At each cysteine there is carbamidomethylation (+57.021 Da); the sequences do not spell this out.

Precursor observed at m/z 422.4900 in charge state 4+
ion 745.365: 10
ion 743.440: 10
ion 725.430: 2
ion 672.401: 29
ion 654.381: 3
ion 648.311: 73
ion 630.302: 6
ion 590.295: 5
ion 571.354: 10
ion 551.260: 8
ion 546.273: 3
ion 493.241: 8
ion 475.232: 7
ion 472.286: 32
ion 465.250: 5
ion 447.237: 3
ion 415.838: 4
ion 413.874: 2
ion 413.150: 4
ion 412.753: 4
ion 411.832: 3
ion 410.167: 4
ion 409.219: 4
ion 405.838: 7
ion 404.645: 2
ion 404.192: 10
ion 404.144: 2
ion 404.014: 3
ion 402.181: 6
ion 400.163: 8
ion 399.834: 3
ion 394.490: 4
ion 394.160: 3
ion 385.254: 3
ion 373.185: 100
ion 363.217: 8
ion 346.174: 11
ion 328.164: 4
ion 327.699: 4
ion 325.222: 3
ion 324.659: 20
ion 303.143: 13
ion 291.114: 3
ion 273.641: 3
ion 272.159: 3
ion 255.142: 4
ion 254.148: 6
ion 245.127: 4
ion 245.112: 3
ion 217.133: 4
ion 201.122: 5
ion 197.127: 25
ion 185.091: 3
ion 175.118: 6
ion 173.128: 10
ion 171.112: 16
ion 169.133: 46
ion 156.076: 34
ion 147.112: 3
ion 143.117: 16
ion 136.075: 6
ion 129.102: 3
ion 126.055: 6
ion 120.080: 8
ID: KPDPLHQLVLHFSR (low, 60%)
Fragment assignments: Imm-F (120.080), y1 (175.118), y2-NH3 (245.127), y3 (409.219), y4 (546.273), y4^2 (273.641)
Probable co-eluting peptide: VATVSLPR [z=2] - b2 (171.112), b3 (272.159), y3 (385.254), y4 (472.286), y5 (571.354), y6 (672.401), y7 (743.440)

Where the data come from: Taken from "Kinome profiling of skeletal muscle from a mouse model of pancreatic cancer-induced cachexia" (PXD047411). This one is from Mus musculus. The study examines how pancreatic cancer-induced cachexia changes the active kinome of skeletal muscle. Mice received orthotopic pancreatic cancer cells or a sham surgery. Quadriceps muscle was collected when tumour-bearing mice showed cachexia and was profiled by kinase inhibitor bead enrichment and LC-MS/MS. Recorded for this sample: strain: C57BL/6J; material: quadriceps muscle; extract: multiplexed kinase inhibitor bead enrichment. The proteins were cleaved with trypsin. Spectra from Q Exactive HF, fragmentation method HCD.